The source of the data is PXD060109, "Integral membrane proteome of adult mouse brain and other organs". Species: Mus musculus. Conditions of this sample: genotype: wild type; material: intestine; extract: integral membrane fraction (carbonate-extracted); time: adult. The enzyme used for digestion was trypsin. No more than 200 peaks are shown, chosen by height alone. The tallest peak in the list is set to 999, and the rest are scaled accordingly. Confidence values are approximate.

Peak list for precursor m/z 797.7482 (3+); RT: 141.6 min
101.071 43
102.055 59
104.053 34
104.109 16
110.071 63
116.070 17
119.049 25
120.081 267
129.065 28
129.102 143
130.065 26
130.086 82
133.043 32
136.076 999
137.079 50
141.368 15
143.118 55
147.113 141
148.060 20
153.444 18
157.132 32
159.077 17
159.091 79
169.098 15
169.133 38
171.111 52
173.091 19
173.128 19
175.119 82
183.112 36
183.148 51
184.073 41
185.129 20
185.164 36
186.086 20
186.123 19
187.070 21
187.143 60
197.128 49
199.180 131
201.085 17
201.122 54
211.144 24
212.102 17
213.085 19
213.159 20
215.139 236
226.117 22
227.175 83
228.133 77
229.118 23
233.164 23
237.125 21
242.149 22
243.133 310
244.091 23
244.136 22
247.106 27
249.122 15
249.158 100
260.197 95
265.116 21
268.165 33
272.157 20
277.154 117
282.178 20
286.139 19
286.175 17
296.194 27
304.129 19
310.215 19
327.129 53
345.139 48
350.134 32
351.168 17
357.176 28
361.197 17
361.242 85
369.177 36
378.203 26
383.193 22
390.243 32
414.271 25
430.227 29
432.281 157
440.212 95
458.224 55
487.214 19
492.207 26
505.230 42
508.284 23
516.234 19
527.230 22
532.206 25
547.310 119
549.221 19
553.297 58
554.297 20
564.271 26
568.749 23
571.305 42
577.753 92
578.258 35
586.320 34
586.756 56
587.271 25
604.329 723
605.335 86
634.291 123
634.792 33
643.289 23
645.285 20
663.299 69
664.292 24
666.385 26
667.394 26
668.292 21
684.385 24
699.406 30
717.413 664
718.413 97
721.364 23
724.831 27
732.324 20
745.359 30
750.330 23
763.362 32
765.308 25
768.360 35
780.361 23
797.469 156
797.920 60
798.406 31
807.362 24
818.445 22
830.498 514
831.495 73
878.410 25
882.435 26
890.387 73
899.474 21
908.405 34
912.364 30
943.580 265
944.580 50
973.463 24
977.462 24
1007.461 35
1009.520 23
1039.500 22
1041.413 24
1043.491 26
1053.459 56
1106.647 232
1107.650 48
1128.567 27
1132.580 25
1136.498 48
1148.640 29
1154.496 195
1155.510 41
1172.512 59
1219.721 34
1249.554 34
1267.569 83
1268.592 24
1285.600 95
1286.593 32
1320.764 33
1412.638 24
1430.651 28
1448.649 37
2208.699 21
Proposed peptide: IEFDSASGTYTLYLIIGDATLK [very strong]
Mods: none
Chemical formula: C110H171N23O36
Theoretical neutral mass: 2390.2257 Da
Error: -1.2 ppm
Bonds covered: 17 of 21
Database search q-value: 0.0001
Protein match: Dolichyl-diphosphooligosaccharide--protein glycosyltransferase subunit 2 (Rpn2, Q9DBG6)
Species: Mus musculus
Order not shown by the fragments: I1-E2, F3-D4, S5-A6, G8-T9
Annotated peaks: 102.06 immonium E, 120.08 immonium F, 129.10 y1-18, 130.09 y1-17, 136.08 immonium Y, 137.08 immonium Y iso1, 143.12 IG-28 internal, 147.11 y1, 159.08 SA internal, 171.11 IG internal, 173.09 AT internal, 187.07 DA internal, 199.18 LI-28 internal, 215.14 a2, 227.18 LI internal, 237.13 TY-28 internal, 243.13 b2, 244.09 GDA internal, 244.14 b2 iso1, 247.11 TY-18 internal, 249.16 LY-28 internal, 260.20 y2, 265.12 TY internal, 268.17 ATL-18 internal, 277.15 LY internal, 286.14 IGD internal, 286.18 ATL internal, 345.14 GDAT internal, 350.13 FDS internal, 357.18 IGDA internal, 361.24 y3, 378.20 YTL internal, 414.27 y4-18, 432.28 y4, 487.21 b4-18, 505.23 b4, 547.31 y5, 586.32 y6-18, 604.33 y6, 605.34 y6 iso1, 645.29 b6-18, 663.30 b6, 699.41 y7-18, 717.41 y7, 718.41 y7 iso1, 732.32 b7-18, 750.33 b7, 830.50 y8, 831.50 y8 iso1, 890.39 b9-18, 908.41 b9, 943.58 y9, 944.58 y9 iso1, 1053.46 b10-18, 1106.65 y10, 1107.65 y10 iso1, 1154.50 b11-18, 1172.51 b11, 1219.72 y11, 1267.57 b12-18, 1285.60 b12, 1286.59 b12 iso1, 1320.76 y12, 1430.65 b13-18, 1448.65 b13